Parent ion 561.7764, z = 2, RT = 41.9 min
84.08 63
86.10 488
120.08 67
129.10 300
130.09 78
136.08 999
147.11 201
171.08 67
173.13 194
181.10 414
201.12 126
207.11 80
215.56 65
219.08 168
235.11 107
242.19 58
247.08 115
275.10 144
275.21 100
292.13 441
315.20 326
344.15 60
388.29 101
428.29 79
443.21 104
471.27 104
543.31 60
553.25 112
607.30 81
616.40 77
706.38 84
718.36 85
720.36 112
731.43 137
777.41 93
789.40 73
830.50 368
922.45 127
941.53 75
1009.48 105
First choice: DMVGISATGSGK
Est. probability: 90%
Other contenders: nothing close
Mods: none; Calculated mass: 1121.5387 Da; Mass error: -0.4 ppm; Bond coverage: 4 of 11; Precursor neutral mass: 1121.538 Da; Order not fixed by the main ion series: D1-M2, G4-I5, S6-G11
Annotated peaks:
84.08 63 imm(K-NH3)
86.10 488 imm(L/I)
120.08 67 n/a
129.10 300 y1-H2O
130.09 78 y1-NH3
136.08 999 n/a
147.11 201 y1
171.08 67 n/a
173.13 194 n/a
181.10 414 n/a
201.12 126 n/a
207.11 80 n/a
215.56 65 n/a
219.08 168 a2
235.11 107 n/a
242.19 58 n/a
247.08 115 b2
275.10 144 n/a
275.21 100 n/a
292.13 441 n/a
315.20 326 n/a
344.15 60 n/a
388.29 101 n/a
428.29 79 n/a
443.21 104 n/a
471.27 104 n/a
543.31 60 n/a
553.25 112 n/a
607.30 81 y7
616.40 77 n/a
706.38 84 n/a
718.36 85 n/a
720.36 112 n/a
731.43 137 n/a
777.41 93 y9
789.40 73 n/a
830.50 368 n/a
922.45 127 n/a
941.53 75 n/a
1009.48 105 n/a
Probable second peptide in the scan: YQVDIDLKK/2 at m/z 561.31, with y2 275.21, b2 292.13, y3 388.29, y5 616.40, y6 731.43, y7 830.50

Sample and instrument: Source organism: Ectocarpus siliculosus. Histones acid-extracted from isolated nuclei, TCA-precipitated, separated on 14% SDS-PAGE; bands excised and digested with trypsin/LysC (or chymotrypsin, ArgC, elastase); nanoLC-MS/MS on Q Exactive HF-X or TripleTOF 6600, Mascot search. The sample: strain: Ec32; material: histones from isolated nuclei; extract: acid-extracted histones, SDS-PAGE gel band, protease digest. Enzyme used for proteolysis: trypsin. MS instrument: Q Exactive HF-X | fragmentation: HCD.